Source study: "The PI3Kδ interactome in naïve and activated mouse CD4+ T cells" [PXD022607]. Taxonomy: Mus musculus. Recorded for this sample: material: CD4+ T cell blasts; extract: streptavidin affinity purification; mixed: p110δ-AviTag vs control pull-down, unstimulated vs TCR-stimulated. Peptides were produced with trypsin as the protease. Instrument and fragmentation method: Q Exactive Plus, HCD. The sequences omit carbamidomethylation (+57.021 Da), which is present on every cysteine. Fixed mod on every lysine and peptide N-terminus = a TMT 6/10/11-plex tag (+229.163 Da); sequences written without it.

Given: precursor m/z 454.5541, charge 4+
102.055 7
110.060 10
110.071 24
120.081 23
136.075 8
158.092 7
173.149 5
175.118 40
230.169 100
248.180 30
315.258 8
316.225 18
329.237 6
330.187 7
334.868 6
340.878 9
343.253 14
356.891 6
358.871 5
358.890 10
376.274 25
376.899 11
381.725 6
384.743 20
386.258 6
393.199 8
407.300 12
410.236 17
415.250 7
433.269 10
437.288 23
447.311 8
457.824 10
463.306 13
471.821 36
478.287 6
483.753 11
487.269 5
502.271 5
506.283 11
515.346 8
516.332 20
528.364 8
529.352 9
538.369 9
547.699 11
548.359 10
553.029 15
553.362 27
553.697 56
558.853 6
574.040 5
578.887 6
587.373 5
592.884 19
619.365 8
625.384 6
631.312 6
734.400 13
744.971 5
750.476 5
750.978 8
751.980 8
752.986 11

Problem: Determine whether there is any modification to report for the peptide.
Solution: Negative.

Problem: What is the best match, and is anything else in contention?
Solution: ILKEIEVKR 98%

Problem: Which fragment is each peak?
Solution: 230.17: whole tag | 175.12: y1 | 471.82: b4++ | 437.29: y5++ | 592.88: b6++ | 316.23: y3++ | 343.25: b1 | 463.31: b4-NH3++ | 407.30: b3++ | 547.70: b8+++ | 528.36: b5++ | 515.35: y2-NH3 | 315.26: a1 | 102.06: imm(E) | 158.09: y1-NH3

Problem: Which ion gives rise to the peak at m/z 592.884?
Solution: The peak at m/z 592.884 is assigned to b6++, which represents the first 6 residues (ILKEIE), charge 2+.

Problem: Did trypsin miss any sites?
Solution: The sequence shows 2: after K3 and K8.

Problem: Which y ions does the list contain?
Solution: y1, y3 and y5.